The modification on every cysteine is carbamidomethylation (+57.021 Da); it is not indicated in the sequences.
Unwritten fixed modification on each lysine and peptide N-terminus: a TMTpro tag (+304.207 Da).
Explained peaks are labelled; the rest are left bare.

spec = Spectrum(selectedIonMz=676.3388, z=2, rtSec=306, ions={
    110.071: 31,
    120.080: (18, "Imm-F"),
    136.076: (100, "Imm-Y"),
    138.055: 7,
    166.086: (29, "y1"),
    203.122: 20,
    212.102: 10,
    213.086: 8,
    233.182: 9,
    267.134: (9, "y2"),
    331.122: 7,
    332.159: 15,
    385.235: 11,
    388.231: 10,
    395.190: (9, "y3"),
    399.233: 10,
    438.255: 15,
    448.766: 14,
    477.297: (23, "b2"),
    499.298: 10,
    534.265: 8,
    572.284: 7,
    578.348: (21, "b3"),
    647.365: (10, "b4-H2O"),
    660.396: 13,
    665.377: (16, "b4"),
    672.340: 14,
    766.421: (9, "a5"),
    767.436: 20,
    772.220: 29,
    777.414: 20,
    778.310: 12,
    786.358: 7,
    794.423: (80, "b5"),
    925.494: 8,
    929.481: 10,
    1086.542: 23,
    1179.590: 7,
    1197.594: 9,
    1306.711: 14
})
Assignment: TATSEYQTF
P(correct): 0.99
Chemical formula: C54[13C]7H91N11[15N]2O21
Theoretical neutral mass: 1350.6628 Da
Matched intensity: 46%
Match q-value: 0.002
Source protein: Prothrombin (F2, P00734)
Protein positions: 315-323
Precursor neutral mass: 1350.663 Da
Peptide ends: one end was not made by the enzyme

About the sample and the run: Sample: Homo sapiens. Proteins were subjected to digestion with trypsin. The mass spectrometer used was Orbitrap Astral, with HCD as the fragmentation method.